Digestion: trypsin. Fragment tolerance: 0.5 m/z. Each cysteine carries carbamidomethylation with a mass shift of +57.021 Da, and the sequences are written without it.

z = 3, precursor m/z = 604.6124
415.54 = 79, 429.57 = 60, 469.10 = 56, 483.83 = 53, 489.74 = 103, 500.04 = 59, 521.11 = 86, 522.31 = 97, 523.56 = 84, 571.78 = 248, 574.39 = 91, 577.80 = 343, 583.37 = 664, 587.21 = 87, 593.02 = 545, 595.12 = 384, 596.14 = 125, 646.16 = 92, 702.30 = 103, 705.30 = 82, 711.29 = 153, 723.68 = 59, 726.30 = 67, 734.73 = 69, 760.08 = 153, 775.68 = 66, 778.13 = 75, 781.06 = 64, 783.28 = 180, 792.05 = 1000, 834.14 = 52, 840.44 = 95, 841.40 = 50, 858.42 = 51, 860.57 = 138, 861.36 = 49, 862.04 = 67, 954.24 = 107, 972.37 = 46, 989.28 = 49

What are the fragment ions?
840.44 y8; 792.05 y14²⁺; 574.39 b5; 711.29 b6 +H; 858.42 b7 +F; 972.37 b8 +N; 522.31 b9²⁺ +A; 646.16 b11²⁺ +M[Oxidation]T; 587.21 b10-NH3²⁺ or b10-H2O²⁺

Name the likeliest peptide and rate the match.
TKDNDHFNAM[Oxidation]TSLSSK
Probability correct: 99%

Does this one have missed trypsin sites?
1 skipped, after K2.

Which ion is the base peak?
What appears at m/z 792.05 is y14²⁺, namely the last 14 residues (DNDHFNAMTSLSSK), charge 2+.

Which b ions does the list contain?
b5, b6, b7, b8, b9 and b11.

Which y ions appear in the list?
y8 and y14.